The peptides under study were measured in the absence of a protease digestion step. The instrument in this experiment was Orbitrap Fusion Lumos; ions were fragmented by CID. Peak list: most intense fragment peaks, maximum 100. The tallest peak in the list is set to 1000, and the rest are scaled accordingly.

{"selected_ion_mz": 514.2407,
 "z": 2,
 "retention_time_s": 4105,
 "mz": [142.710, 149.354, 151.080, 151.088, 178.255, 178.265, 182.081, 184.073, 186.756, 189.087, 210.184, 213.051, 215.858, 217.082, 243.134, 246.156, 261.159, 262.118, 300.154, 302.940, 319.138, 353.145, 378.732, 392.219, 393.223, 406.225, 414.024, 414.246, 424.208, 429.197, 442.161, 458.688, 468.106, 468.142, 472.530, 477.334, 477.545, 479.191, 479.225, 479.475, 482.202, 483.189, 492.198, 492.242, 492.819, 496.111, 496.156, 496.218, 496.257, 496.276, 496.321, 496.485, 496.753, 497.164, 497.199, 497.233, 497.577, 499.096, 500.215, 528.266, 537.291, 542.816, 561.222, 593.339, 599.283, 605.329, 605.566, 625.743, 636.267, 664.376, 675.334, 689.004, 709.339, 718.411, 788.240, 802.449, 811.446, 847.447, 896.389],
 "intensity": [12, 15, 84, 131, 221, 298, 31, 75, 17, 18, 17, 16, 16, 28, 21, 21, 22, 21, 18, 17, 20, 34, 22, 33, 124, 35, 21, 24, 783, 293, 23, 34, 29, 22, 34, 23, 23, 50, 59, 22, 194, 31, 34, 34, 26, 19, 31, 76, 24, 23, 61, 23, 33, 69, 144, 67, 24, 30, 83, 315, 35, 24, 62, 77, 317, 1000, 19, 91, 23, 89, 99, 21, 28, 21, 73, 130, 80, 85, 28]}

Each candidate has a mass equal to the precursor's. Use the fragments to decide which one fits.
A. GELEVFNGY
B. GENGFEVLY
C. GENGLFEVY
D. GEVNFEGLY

Choice A (GELEVFNGY). The b and y ion matches total 8 for A, 1 for B, 1 for C and 1 for D.

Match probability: 99%
Assigned peaks:
182.081,y1
300.154,b3
353.145,y3
429.197,b4
482.202,y4-H2O
483.189,y4-NH3
500.215,y4
528.266,b5
599.283,y5
675.334,b6
Probably co-isolated: VYSAAILEY/2 at m/z 514.77, with y3 424.208, b5 492.242, y4 537.291, b6 605.329, b7 718.411